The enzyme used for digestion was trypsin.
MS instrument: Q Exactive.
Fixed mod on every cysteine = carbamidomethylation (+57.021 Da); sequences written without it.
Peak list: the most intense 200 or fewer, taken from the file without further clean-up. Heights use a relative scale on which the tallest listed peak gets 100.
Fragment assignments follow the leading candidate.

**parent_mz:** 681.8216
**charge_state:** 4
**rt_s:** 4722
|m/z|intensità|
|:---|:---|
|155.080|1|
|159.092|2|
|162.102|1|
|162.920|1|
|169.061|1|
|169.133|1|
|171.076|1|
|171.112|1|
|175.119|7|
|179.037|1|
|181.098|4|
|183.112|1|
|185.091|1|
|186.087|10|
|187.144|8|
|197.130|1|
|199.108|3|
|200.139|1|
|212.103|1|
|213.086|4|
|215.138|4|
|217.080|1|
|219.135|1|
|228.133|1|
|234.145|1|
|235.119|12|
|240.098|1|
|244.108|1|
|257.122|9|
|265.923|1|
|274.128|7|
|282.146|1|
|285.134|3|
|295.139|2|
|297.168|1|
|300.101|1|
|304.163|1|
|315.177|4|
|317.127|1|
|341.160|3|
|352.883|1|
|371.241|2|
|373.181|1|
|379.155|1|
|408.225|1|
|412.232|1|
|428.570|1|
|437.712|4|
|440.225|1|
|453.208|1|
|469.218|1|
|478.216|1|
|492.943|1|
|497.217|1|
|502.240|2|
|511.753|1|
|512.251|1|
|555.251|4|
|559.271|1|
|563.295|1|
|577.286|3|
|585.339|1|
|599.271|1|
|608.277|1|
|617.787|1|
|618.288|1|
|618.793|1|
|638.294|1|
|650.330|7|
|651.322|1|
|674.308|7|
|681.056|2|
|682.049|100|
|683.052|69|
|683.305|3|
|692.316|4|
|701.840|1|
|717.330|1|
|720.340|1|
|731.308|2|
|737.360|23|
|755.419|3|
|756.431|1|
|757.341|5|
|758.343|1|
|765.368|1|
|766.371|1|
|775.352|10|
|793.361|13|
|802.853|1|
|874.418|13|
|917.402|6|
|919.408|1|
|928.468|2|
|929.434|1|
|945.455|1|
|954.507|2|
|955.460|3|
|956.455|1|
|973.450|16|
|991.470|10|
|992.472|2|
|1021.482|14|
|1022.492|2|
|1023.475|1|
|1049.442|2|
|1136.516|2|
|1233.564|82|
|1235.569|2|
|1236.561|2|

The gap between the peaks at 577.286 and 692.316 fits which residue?
The step is 115.030; aspartate (D) has residue mass 115.027 and matches it.

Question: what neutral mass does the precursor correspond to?
2723.257 Da, found by subtracting 1.00728 from the m/z and multiplying the difference by 4.

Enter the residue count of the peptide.
The peptide has 24 residues.

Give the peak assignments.
155.08 int. PG; 159.09 W immonium; 171.11 int. TP-28; 175.12 y1; 181.10 int. TP-18; 185.09 int. PD-28; 186.09 int. AN; 187.14 int. TI-28; 197.13 int. TI-18; 199.11 int. TP; 213.09 int. PD; 215.14 int. TI; 217.08 int. DT; 235.12 b2; 244.11 int. GW; 257.12 int. ANA; 274.13 b3-18; 285.13 int. FH; 304.16 y2; 317.13 int. NAM; 341.16 int. PGW; 437.71 y7^2; 440.23 int. PGWV; 478.22 b4; 497.22 int. PDFH; 502.24 y8-18^2; 555.25 int. PGWVD; 559.27 b5-18; 563.30 y4; 577.29 b5; 608.28 y10-18^2; 650.33 y5; 674.31 b6-18; 692.32 b6; 720.34 y6-17; 737.36 y6; 765.37 a7; 766.37 a7 iso1; 775.35 y13^2; 793.36 b7; 874.42 y7; 917.40 b17-17^2; 973.45 b9-18; 991.47 b9; 992.47 b9 iso1; 1021.48 y8; 1022.49 y8 iso1; 1136.52 y9; 1233.56 y10

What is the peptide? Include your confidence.
HPGWVDTPTIANAMPDFHSSMKER [99%]

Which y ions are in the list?
y1, y2, y4, y5, y6, y7, y8, y9, y10 and y13.